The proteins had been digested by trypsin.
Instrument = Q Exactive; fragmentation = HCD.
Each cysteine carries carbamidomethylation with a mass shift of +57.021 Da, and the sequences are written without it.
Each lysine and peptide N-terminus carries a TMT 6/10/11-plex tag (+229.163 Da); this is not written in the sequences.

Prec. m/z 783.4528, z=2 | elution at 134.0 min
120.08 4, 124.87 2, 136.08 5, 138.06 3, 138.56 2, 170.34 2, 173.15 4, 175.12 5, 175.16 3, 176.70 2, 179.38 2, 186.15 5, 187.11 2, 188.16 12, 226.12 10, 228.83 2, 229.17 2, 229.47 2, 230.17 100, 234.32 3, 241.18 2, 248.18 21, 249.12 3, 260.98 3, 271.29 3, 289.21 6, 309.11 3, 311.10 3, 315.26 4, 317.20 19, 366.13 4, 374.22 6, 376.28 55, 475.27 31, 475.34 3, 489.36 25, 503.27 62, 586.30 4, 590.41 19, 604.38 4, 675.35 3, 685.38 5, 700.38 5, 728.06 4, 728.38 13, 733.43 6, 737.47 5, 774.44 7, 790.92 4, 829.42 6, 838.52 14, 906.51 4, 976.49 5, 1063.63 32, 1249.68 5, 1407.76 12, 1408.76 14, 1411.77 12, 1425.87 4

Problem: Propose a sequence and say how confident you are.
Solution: SGEPQTFTLK
Confidence: 99%

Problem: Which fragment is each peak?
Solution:
mz,ion
120.08,immonium F
226.12,internal PQ
230.17,cleaved tag
249.12,internal TF
289.21,a_1+
317.20,b_1+
374.22,b_2+
376.28,y_1+
475.27,a_3+
489.36,y_2+
503.27,b_3+
590.41,y_3+
700.38,a_5+
728.38,b_5+
737.47,y_4+
774.44,precursor-H2O++
829.42,b_6+
838.52,y_5+
976.49,b_7+
1063.63,y_7+

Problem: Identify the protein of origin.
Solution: Integrin beta-1 (ITGB1, P05556), residues 125 to 134.

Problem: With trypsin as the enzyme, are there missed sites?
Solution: None present.

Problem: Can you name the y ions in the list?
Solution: y1, y2, y3, y4, y5 and y7.